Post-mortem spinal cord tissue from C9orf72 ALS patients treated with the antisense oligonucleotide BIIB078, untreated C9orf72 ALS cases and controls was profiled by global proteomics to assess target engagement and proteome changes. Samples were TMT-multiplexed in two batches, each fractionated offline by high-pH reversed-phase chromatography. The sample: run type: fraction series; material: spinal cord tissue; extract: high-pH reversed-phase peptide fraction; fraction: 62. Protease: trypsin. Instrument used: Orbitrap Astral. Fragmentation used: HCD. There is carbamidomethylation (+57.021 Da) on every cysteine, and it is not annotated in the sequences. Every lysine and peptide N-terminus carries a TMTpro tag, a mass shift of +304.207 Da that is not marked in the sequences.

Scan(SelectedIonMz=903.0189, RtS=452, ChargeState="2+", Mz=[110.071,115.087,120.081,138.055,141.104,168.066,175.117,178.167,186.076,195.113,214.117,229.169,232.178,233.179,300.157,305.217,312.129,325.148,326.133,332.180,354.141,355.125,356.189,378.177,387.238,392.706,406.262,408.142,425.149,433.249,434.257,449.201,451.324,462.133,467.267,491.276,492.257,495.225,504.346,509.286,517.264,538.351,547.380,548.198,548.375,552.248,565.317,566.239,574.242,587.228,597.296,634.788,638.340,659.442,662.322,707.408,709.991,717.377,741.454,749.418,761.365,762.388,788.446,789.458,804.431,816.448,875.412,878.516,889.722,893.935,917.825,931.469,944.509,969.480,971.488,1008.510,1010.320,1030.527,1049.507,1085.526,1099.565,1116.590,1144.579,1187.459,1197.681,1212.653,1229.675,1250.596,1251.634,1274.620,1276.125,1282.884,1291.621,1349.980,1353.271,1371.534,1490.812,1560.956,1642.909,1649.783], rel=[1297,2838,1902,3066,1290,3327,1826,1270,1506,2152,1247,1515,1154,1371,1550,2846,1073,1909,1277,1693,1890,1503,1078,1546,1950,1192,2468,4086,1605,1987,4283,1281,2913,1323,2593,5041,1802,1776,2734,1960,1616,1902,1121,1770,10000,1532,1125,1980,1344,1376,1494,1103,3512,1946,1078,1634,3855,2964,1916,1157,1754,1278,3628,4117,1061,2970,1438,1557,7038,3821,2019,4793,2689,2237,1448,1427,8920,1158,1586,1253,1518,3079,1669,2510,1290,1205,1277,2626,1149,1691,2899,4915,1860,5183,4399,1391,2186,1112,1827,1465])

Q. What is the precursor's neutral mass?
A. Mass (neutral) 1804.023 Da, computed as (m/z − 1.00728) × 2.

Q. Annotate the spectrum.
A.
y1: 451.324
y2: 548.375
b1: 434.257
b2: 491.276
b4: 717.377
b5: 816.448
b6: 931.469
b7: 1030.527
b8: 1144.579
a1: 406.262
a5: 788.446
a8: 1116.590
intact tag: 305.217

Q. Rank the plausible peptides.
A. EGPEVDVNLPK
Confidence: firm

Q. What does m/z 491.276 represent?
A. Peak at m/z 491.276, assigned b2: the first 2 residues (EG), charge 1+.